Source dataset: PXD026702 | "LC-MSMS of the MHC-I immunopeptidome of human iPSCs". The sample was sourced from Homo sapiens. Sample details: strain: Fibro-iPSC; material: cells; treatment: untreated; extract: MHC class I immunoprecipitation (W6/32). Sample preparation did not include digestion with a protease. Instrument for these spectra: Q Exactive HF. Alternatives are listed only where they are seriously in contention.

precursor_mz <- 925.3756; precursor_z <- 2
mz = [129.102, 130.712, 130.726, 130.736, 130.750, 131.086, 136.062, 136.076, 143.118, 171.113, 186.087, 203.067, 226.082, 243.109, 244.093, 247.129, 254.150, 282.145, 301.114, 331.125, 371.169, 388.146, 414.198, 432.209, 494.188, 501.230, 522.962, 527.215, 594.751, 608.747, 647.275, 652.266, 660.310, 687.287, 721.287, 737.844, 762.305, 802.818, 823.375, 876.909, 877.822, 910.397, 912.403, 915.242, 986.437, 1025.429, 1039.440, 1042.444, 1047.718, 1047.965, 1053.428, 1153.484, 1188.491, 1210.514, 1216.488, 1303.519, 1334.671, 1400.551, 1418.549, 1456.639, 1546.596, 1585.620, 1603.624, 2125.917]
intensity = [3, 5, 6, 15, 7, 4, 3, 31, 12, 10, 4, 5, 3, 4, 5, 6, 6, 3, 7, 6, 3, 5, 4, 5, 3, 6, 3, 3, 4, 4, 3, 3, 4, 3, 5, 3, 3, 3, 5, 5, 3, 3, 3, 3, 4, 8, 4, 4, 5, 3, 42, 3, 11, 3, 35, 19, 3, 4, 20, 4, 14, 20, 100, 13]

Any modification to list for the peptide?
The answer is no.

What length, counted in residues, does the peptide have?
The peptide has 15 residues.

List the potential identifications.
DDYPRDYQYSDQGID (almost certain)

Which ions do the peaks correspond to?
{"imm(Y)": 136.076, "int GI-CO": 143.118, "int GI": 171.113, "int QG": 186.087, "a2": 203.067, "int DQ": 244.093, "y2": 247.129, "int DQG": 301.114, "int SDQ": 331.125, "int SDQG": 388.146, "y4-H2O": 414.198, "y4": 432.209, "int QYSD": 494.188, "b8++": 527.215, "b9++": 608.747, "b5": 647.275, "b10++": 652.266, "int PRDYQ": 660.310, "b6": 762.305, "int PRDYQY": 823.375, "a8": 1025.429, "b8": 1053.428, "a9": 1188.491, "b9": 1216.488, "b10": 1303.519, "b11-H2O": 1400.551, "b11": 1418.549, "y12": 1456.639, "b12": 1546.596, "b13-H2O": 1585.620, "b13": 1603.624}

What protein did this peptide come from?
Calponin-3 (CNN3, Q15417), residues 314 to 328.